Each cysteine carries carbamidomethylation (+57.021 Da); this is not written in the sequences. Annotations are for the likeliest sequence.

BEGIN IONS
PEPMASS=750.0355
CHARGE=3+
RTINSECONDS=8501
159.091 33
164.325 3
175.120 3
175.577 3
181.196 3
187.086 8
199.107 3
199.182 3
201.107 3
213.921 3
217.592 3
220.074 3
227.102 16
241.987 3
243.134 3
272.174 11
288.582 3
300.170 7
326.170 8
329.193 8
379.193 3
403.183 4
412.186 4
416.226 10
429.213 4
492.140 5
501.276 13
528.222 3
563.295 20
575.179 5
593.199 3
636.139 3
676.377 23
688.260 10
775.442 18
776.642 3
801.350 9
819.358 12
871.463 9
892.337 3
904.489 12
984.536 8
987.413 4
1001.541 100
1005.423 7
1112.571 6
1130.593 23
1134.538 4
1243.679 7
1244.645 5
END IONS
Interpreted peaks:
175.120 → y1
272.174 → y2
329.193 → y3
416.226 → y4
563.295 → y5
676.377 → y6
775.442 → y7
904.489 → y8
1001.541 → y9
501.276 → y9 2+
1130.593 → y10
1243.679 → y11
819.358 → b7
1005.423 → b8
1112.571 → y10-H2O
688.260 → b6-H2O
801.350 → b7-H2O
987.413 → b8-H2O
199.107 → EP-CO internal
227.102 → EP internal
243.134 → LE internal
300.170 → IW internal
326.170 → PEV internal
429.213 → WLE internal
492.140 → CSDE internal
159.091 → immonium W
Peptide call: LCSDETIWLEPEVLFSGPR
Certainty: 99%
Also possible: none
Formula: C101H154N24O32S
Precursor error: -1.6 ppm
Intensity explained: 80%
Bond coverage: 12 of 18
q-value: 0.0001
Protein match: Retinoid isomerohydrolase (RPE65, Q16518)
Species: Homo sapiens
Termini: one end was not made by the enzyme

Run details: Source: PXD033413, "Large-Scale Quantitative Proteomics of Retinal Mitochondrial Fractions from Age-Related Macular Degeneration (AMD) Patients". Sample species: Homo sapiens. The digesting enzyme was trypsin. MS instrument: Orbitrap Fusion Lumos.